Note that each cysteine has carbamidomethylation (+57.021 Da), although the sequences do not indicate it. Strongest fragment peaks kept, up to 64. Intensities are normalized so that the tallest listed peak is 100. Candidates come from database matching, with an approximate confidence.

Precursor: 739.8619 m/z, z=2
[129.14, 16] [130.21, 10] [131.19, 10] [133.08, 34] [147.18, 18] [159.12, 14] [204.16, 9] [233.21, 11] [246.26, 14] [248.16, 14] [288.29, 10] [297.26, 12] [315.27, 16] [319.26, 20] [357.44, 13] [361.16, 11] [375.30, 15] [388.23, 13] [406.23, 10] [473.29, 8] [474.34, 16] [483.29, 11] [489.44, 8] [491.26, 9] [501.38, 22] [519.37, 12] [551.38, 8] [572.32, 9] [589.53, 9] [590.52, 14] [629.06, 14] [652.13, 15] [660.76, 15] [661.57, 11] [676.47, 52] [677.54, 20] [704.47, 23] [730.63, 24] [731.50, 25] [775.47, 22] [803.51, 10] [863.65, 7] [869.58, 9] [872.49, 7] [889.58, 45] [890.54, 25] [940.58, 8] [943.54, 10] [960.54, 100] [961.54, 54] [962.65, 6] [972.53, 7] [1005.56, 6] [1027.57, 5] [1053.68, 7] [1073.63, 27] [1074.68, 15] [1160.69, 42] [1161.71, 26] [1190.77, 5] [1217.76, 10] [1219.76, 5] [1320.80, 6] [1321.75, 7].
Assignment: SACSLANVSDVEVK, 0.99
PTMs: only the fixed ones | Elemental formula: C60H103N17O24S | Theoretical neutral mass: 1477.7083 Da | Precursor mass error: +0.7 ppm | Explained intensity: 62% | Bonds covered: 12 of 13 | Measured neutral mass: 1477.709 Da
Fragment ions: 960.54 y9, 961.54 y9 M+1, 676.47 y6, 889.58 y8, 1160.69 y11, 1073.63 y10, 1161.71 y11 M+1, 704.47 b7, 501.38 b5-H2O, 775.47 y7, 319.26 b3, 677.54 y6 M+1, 147.18 y1, 129.14 y1-H2O, 474.34 y4, 1074.68 y10 M+1, 375.30 y3, 246.26 y2, 159.12 b2, 388.23 b4-H2O, 519.37 b5, 803.51 b8, 943.54 y9-NH3, 131.19 a2, 406.23 b4, 589.53 y5, 572.32 b6-H2O or y5-NH3, 491.26 a5, 1320.80 y12, 1005.56 b10

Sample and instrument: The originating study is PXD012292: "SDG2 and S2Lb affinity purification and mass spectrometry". The analysed material came from Arabidopsis thaliana. Sample details: material: seedlings; time: 10 days old. Protein digestion was performed with trypsin. Spectra from Orbitrap Fusion. Fragment tolerance: 0.5 m/z.